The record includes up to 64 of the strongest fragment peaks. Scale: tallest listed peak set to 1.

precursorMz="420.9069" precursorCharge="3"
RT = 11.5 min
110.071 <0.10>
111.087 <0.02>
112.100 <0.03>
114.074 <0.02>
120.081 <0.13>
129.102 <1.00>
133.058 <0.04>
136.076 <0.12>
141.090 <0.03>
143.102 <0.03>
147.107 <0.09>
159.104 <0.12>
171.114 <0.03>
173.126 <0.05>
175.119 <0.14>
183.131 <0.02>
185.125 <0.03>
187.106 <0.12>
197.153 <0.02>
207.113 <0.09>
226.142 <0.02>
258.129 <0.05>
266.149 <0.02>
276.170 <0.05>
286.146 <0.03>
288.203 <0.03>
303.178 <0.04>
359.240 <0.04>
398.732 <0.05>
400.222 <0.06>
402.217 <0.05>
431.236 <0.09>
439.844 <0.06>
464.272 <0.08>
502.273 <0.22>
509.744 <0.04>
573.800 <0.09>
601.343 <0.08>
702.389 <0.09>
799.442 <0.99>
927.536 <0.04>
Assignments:
imm(F) 120.08
int(VA) 171.11
y1+ 175.12
b2+ 187.11
int(FK) 276.17
y2+ 303.18
y7++ 400.22
y3+ 431.24
y8++ 464.27
y4+ 502.27
y5+ 601.34
y6+ 702.39
y7+ 799.44
y8+ 927.54
Leading candidate: VSFKPTVAQQR (high)
Mods: none; Calculated mass: 1259.6986 Da; Mass error: +0.2 ppm; Backbone bonds with an ion: 9 of 10; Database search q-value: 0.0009; Source protein: Inter-alpha-trypsin inhibitor heavy chain H2 (ITIH2, P19823); Residues: 249-259; Taxon: Homo sapiens; Neutral mass: 1259.699 Da; Termini: one end was not made by the enzyme; Residues the ladder does not order: V1-S2

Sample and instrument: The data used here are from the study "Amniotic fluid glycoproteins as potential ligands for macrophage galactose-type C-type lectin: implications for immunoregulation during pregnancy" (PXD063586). Taxonomy: Homo sapiens. Conditions of this sample: material: amniotic fluid. Digestion protease: trypsin. Instrument used: Orbitrap Exploris 480.